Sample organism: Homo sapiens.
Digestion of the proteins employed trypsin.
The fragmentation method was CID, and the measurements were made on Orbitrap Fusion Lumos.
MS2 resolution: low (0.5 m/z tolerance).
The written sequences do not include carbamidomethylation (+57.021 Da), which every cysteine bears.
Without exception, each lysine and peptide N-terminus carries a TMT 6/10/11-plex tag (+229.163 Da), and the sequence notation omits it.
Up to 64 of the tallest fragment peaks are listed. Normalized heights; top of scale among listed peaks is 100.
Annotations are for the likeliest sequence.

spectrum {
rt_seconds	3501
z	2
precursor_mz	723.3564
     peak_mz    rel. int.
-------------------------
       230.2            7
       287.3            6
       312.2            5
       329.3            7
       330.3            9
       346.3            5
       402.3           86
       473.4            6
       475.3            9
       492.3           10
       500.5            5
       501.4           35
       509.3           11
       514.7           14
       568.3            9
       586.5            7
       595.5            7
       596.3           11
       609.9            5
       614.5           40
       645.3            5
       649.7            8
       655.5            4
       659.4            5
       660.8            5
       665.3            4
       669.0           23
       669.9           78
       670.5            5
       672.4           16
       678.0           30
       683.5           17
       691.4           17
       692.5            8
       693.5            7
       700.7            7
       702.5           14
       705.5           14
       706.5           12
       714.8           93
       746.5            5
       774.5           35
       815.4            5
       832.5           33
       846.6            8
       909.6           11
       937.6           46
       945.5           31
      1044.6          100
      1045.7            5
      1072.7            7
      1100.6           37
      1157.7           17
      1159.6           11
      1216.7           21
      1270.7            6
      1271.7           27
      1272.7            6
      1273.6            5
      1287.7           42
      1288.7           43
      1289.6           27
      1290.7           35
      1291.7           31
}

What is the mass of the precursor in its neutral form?
Multiplying (m/z − 1.00728) by 2 gives a neutral mass of 1444.698 Da.

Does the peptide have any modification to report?
No modification to report.

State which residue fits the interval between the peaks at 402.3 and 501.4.
That is a gap of 99.1, so it matches valine (V) (residue mass 99.1).

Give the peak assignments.
346.3 is y3 +GNR, 509.3 is y4 +Y, 672.4 is y5 +Y, 832.5 is y6 +C, 945.5 is y7 +I, 1044.6 is y8 +V, 1159.6 is y9 +D, 287.3 is b1 +G, 402.3 is b2 +D, 501.4 is b3 +V, 614.5 is b4 +I, 774.5 is b5 +C, 937.6 is b6 +Y, 1100.6 is b7 +Y, 1157.7 is b8 +G, 1271.7 is b9 +N, 329.3 is y3-17, 492.3 is y4-17, 655.5 is y5-17, 815.4 is y6-17, 596.3 is b4-18, 586.5 is a4, 746.5 is a5, 909.6 is a6, 1072.7 is a7, 714.8 is precursor-18^2+, 1045.7 is y8 M+1, 1272.7 is b9 M+1

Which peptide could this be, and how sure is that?
GDVICYYGNR (99%)

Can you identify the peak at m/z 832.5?
m/z 832.5, ion y6, the last 6 residues (CYYGNR), charge 1+.

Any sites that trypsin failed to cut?
Missed sites: 0.

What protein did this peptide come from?
Transport and Golgi organization protein 2 homolog (TANGO2, Q6ICL3), residues 131 to 140.

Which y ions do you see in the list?
y3, y4, y5, y6, y7, y8 and y9.